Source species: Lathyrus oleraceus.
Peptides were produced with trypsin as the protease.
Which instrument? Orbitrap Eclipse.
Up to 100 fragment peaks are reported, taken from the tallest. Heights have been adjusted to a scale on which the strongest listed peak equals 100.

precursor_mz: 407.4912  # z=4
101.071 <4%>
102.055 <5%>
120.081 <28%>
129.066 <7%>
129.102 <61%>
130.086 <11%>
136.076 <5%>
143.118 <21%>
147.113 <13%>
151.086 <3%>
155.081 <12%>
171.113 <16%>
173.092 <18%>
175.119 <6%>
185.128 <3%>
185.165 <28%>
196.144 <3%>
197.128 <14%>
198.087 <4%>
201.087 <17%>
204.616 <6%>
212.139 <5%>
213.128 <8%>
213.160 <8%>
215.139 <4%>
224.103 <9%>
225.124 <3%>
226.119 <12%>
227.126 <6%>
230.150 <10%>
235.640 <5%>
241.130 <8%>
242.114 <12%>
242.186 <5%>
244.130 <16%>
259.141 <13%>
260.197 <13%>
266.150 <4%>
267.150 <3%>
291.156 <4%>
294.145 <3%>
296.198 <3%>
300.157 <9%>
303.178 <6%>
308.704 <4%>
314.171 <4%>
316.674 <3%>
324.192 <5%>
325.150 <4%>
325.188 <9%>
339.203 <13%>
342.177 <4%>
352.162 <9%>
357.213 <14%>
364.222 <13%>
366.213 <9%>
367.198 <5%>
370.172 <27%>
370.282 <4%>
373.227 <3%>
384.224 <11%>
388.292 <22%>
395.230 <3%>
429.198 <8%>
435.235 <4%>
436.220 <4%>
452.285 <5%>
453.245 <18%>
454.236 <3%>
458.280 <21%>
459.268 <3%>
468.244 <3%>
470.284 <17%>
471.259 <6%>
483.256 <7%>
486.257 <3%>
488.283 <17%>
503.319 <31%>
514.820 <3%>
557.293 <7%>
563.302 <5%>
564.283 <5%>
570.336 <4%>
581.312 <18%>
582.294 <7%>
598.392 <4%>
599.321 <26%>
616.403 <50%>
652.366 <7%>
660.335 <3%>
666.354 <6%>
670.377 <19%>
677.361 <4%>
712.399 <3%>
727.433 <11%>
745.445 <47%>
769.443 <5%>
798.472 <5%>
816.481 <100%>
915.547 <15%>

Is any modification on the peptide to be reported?
No, none to report.

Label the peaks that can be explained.
147.113 is y1; 260.197 is y2; 388.292 is y3; 503.319 is y4; 616.403 is y5; 308.704 is y5^2; 745.445 is y6; 373.227 is y6^2; 816.481 is y7; 915.547 is y8; 458.280 is y8^2; 514.820 is y9^2; 230.150 is b2; 384.224 is b4; 471.259 is b5; 712.399 is b7; 129.102 is y1-H2O; 130.086 is y1-NH3; 242.186 is y2-H2O; 370.282 is y3-H2O; 598.392 is y5-H2O; 727.433 is y6-H2O; 364.222 is y6-H2O^2; 798.472 is y7-H2O; 570.336 is y10-NH3^2; 212.139 is b2-H2O; 366.213 is b4-H2O; 367.198 is b4-NH3; 453.245 is b5-H2O; 227.126 is b5-H2O^2; 582.294 is b6-NH3; 291.156 is b6-H2O^2; 143.118 is int. VA-CO; 155.081 is int. PG; 171.113 is int. VA; 173.092 is int. AE-CO; 185.165 is int. IV-CO; 201.087 is int. AE; 213.160 is int. IV; 224.103 is int. PGS-H2O; 242.114 is int. PGS; 244.130 is int. DK; 300.157 is int. VAE; 314.171 is int. AEL; 357.213 is int. LDK; 370.172 is int. PGSQ; 429.198 is int. AELD; 483.256 is int. PGSQI; 486.257 is int. ELDK; 101.071 is imm Q; 102.055 is imm E

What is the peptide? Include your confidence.
KTPGSQIVAELDKLK
Probability: 0.99

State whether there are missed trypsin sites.
2 missed: after K1 and K13.

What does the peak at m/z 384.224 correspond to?
m/z 384.224: b4, the first 4 residues (KTPG), charge 1+.